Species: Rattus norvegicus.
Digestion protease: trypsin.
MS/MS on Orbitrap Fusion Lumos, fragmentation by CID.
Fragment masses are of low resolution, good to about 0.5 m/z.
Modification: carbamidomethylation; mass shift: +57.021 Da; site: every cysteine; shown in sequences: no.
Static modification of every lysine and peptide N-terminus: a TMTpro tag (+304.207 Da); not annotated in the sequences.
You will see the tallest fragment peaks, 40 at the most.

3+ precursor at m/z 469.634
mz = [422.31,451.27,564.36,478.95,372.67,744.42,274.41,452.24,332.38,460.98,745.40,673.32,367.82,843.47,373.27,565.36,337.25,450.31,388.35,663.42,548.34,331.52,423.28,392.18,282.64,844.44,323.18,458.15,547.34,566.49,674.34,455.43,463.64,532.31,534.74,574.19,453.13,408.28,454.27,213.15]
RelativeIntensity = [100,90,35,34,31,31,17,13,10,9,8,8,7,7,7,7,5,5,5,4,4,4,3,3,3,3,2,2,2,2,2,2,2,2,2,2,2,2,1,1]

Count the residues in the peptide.
It contains 8 residues.

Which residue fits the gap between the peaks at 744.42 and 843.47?
The match is valine (V): gap 99.05, residue mass 99.07.

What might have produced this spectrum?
{"GDPVAVLK": "99%"}

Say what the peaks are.
451.27 y1, 564.36 y2, 282.64 y2++, 663.42 y3, 332.38 y3++, 367.82 y4++, 673.32 b4, 337.25 b4++, 744.42 b5, 372.67 b5++, 843.47 b6, 422.31 b6++, 478.95 b7++, 547.34 y2-NH3, 452.24 y1 isotope, 565.36 y2 isotope, 674.34 b4 isotope, 745.40 b5 isotope, 844.44 b6 isotope

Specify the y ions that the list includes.
y1, y2, y3 and y4.

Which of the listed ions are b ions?
b4, b5, b6 and b7.

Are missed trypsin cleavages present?
There are none.